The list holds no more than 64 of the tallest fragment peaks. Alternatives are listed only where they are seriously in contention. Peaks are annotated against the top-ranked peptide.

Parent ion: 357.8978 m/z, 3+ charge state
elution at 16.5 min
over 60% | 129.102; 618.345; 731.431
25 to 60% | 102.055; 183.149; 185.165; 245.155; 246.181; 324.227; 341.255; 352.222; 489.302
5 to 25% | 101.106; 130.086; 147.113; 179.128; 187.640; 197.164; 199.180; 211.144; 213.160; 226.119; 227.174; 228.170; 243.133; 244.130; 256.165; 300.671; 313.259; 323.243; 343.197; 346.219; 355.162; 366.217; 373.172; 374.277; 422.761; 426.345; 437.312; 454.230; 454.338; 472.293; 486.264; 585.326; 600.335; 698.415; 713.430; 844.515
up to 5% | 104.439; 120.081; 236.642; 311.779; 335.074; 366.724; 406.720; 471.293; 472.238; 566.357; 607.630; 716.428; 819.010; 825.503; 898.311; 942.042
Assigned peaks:
- a(1)+, 101.106
- imm. E, 102.055
- y(1)-H2O+, 129.102
- y(1)-NH3+, 130.086
- y(1)+, 147.113
- y(3)-NH3++, 179.128
- internal VI-CO, 185.165
- y(3)++, 187.640
- internal IL-CO, 199.180
- b(2)-NH3+, 211.144
- internal VI, 213.160
- internal IL, 227.174
- b(2)+, 228.170
- y(4)-NH3++, 236.642
- internal LE, 243.133
- internal DK, 244.130
- y(4)++, 245.155
- y(2)+, 246.181
- y(5)-H2O++, 300.671
- a(3)+, 313.259
- b(3)-H2O+, 323.243
- b(3)-NH3+, 324.227
- b(3)+, 341.255
- internal DKV, 343.197
- parent-NH3+++, 352.222
- internal EDK-H2O, 355.162
- y(6)++, 366.217
- internal EDK, 373.172
- y(3)+, 374.277
- y(7)++, 422.761
- a(4)+, 426.345
- b(4)-NH3+, 437.312
- b(4)+, 454.338
- y(4)-H2O+, 471.293
- internal EDKV, 472.238
- y(8)++, 472.293
- y(4)+, 489.302
- b(5)-NH3+, 566.357
- y(5)-H2O+, 600.335
- y(5)+, 618.345
- b(6)+, 698.415
- y(6)+, 731.431
- y(7)+, 844.515
Interpretation: KVILEDKVK
Certainty: confident, 99%
Chemical formula: C49H90N12O14; Error: +1.5 ppm; Share of listed intensity explained: 87%; Backbone bonds with an ion: 8 of 8; Taxon: Homo sapiens; Precursor neutral mass: 1070.672 Da

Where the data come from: Taxon: Homo sapiens. Digestion of the proteins employed trypsin. Acquired with HCD fragmentation.